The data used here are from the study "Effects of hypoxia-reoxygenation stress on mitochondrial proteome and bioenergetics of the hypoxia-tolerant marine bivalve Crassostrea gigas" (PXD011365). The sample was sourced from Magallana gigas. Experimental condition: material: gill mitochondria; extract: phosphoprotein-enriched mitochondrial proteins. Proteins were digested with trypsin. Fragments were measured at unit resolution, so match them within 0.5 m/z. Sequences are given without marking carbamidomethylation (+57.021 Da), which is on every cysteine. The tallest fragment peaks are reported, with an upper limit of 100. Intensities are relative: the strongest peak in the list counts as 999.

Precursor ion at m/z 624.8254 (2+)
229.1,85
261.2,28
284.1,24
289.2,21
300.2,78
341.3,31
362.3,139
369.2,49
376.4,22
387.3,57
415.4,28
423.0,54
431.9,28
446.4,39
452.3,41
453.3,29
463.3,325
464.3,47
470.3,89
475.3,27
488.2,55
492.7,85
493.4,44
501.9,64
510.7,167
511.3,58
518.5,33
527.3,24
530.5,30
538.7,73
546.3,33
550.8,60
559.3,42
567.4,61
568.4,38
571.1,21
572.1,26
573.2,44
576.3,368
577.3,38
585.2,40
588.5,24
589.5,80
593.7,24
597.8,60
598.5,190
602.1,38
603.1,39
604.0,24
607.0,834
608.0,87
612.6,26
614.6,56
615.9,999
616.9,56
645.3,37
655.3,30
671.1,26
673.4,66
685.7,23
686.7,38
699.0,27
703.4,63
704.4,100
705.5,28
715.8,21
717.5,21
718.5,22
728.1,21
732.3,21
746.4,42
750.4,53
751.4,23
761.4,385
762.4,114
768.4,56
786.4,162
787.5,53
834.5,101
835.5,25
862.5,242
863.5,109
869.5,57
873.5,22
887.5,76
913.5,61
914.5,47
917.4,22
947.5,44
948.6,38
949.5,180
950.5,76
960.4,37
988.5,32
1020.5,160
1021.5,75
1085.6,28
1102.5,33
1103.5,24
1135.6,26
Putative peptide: LDASTGQITTNK
ID confidence: 0.99
Also possible: -
Modifications: none; Elemental formula: C51H89N15O21; Precursor mass error: +0.4 ppm; Cleavages seen: 11 of 11; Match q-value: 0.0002; Measured neutral mass: 1247.636 Da; Stretches of unproven order: none
Labelled peaks:
  229.1 b(2)
  261.2 y(2)
  300.2 b(3)
  362.3 y(3)
  369.2 b(4)-H2O
  387.3 b(4)
  463.3 y(4)
  464.3 y(4)+i
  470.3 b(5)-H2O
  488.2 b(5)
  510.7 y(10)^2
  527.3 b(6)-H2O
  576.3 y(5)
  577.3 y(5)+i
  615.9 p-H2O^2
  673.4 b(7)
  704.4 y(6)
  705.5 y(6)+i
  761.4 y(7)
  762.4 y(7)+i
  768.4 b(8)-H2O
  786.4 b(8)
  787.5 b(8)+i
  862.5 y(8)
  863.5 y(8)+i
  869.5 b(9)-H2O
  887.5 b(9)
  949.5 y(9)
  950.5 y(9)+i
  988.5 b(10)
  1020.5 y(10)
  1021.5 y(10)+i
  1085.6 b(11)-NH3
  1102.5 b(11)
  1103.5 b(11)+i
  1135.6 y(11)